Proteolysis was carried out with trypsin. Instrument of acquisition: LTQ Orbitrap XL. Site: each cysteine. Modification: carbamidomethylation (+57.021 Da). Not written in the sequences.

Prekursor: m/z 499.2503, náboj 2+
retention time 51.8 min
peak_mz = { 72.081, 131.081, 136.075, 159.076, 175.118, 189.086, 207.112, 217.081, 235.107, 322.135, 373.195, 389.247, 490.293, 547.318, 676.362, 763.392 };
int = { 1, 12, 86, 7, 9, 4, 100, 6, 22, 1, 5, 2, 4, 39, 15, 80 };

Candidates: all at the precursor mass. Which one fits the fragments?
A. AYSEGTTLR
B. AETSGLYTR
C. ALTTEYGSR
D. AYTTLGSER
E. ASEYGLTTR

Option A.

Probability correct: 0.99
Assignments:
131.081: int(GT-CO)
136.075: immonium Y
159.076: int(GT)
175.118: y1
189.086: int(SE-CO)
207.112: a2
217.081: int(SE)
235.107: b2
322.135: b3
373.195: y7-H2O++
389.247: y3
490.293: y4
547.318: y5
676.362: y6
763.392: y7